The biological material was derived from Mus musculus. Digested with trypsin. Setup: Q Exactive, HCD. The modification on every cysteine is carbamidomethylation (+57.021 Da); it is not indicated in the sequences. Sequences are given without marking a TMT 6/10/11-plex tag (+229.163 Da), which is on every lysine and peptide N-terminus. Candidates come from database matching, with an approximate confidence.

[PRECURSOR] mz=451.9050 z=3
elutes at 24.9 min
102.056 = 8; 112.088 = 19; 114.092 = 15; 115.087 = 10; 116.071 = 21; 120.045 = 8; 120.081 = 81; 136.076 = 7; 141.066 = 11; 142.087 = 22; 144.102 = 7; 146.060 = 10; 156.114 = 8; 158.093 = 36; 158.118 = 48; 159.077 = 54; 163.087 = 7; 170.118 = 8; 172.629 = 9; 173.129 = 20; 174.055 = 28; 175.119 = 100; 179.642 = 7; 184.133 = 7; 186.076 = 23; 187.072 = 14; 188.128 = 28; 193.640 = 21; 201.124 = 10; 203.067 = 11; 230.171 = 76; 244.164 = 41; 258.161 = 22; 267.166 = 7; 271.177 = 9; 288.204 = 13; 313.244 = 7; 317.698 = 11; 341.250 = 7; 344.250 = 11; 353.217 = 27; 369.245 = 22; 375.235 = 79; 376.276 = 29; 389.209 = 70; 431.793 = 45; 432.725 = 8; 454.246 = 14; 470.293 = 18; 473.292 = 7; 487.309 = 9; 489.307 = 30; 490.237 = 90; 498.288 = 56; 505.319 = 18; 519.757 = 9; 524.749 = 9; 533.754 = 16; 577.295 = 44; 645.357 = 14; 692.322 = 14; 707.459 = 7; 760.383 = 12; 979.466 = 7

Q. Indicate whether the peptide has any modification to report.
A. No, none.

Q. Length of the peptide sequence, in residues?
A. The peptide is 9 residues long.

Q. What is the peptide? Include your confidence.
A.
- REFDSDSLR (0.99)

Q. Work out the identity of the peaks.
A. y1 at 175.119; y2 at 288.204; y3 at 375.235; y5 at 577.295; y6 at 692.322; b1^2 at 193.640; b2^2 at 258.161; b4^2 at 389.209; b5^2 at 432.725; b6 at 979.466; b6^2 at 490.237; b7^2 at 533.754; y1-NH3 at 158.093; y2-NH3 at 271.177; b2-NH3 at 498.288; b3-NH3 at 645.357; b4-NH3 at 760.383; b7-H2O^2 at 524.749; internal-SL-CO at 173.129; internal-SL at 201.124; internal-DS at 203.067; immonium E at 102.056; immonium R-NH3 at 112.088; immonium F at 120.081; whole tag at 230.171